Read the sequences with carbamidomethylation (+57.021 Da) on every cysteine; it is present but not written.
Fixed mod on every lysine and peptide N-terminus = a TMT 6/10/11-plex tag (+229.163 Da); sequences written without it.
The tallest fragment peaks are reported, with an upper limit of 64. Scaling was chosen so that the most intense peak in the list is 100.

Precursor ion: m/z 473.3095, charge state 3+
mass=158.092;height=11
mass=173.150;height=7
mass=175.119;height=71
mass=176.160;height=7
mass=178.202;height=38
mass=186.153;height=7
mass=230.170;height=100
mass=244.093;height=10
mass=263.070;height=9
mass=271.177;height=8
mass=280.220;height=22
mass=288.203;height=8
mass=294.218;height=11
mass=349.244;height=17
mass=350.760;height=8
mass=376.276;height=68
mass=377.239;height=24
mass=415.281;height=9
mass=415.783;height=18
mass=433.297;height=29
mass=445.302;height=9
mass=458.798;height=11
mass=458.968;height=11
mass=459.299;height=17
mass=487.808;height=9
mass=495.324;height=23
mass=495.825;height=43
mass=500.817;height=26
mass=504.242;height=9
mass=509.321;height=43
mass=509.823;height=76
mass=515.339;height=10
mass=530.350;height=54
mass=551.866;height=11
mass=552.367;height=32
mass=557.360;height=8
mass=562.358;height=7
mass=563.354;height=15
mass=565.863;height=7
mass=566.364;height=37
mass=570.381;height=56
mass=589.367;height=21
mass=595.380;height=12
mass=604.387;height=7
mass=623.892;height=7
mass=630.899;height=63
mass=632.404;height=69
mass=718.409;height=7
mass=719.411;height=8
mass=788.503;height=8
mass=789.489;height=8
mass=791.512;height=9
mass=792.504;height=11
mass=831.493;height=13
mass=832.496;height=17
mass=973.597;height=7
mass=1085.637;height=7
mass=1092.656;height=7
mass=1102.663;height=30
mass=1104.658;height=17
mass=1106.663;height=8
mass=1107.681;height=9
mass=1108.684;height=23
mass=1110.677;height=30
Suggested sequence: KLESTLIR (prob. 99%)
Monoisotopic mass: 1416.9070 Da; Bond coverage: 7 of 7; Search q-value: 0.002; Source protein: Dipeptidyl peptidase 2 (Dpp7, Q9ET22); Location: 473-480; Taxon: Mus musculus; Observed mass: 1416.907 Da; Order not fixed by the main ion series: none
Assigned peaks: y1-NH3+ at 158.092, y1+ at 175.119, tag ion at 230.170, y2-NH3+ at 271.177, y2+ at 288.203, b1++ at 294.218, b2++ at 350.760, b3++ at 415.281, b4++ at 458.798, b5++ at 509.321, b6++ at 565.863, y5+ at 589.367, y6+ at 718.409, y7+ at 831.493

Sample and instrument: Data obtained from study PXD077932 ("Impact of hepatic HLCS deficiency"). The sample was sourced from Mus musculus. The sample was digested using trypsin. The instrument in this experiment was Orbitrap Fusion Lumos; ions were fragmented by HCD.